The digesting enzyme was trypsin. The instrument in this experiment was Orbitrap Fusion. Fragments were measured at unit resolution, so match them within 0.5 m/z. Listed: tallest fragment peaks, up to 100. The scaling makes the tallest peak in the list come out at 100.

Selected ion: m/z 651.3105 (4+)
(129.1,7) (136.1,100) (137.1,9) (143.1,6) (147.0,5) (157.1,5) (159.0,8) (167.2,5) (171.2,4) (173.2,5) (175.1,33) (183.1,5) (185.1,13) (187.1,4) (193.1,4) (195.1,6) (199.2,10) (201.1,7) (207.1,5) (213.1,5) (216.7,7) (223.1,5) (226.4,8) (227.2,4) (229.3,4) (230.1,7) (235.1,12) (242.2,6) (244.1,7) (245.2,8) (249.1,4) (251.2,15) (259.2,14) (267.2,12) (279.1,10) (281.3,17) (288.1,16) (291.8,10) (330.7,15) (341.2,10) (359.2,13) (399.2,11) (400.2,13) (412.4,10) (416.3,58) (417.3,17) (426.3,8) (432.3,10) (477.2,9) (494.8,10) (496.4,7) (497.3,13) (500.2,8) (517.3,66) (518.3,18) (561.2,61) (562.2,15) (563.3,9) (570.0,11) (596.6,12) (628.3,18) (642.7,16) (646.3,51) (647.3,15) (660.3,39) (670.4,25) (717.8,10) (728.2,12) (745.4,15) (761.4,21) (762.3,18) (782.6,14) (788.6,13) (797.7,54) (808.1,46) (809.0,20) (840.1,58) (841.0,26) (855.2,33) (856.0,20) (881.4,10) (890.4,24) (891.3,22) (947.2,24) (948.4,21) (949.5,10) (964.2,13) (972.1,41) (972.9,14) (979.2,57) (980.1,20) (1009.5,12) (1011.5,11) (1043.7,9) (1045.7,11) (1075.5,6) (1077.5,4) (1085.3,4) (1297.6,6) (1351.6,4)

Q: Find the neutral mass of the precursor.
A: Applying (m/z − 1.00728) × 4 yields 2601.213 Da.

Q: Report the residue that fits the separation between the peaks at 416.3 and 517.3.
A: The gap amounts to 101.0; the matching residue is threonine (T) at residue mass 101.0.

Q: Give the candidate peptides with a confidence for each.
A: M[Oxidation]RQEVYADSRPLTDYDETGALR
Confidence: almost certain, 99%
Also possible: none found

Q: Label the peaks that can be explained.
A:
* 175.1 = y1
* 288.1 = y2
* 359.2 = y3
* 416.3 = y4
* 517.3 = y5
* 259.2 = y5²⁺
* 646.3 = y6
* 761.4 = y7
* 797.7 = y14²⁺
* 855.2 = y15²⁺
* 890.4 = y16²⁺
* 972.1 = y17²⁺
* 432.3 = b3
* 216.7 = b3²⁺
* 561.2 = b4
* 281.3 = b4²⁺
* 660.3 = b5
* 330.7 = b5²⁺
* 412.4 = b6²⁺
* 1009.5 = b8
* 782.6 = b13²⁺
* 840.1 = b14²⁺
* 979.2 = b16²⁺
* 1043.7 = b17²⁺
* 157.1 = y1-H2O
* 341.2 = y3-H2O
* 500.2 = y5-NH3
* 628.3 = y6-H2O
* 788.6 = y14-H2O²⁺
* 136.1 = immonium Y
* 417.3 = y4 iso1
* 518.3 = y5 iso1
* 562.2 = b4 iso1
* 647.3 = y6 iso1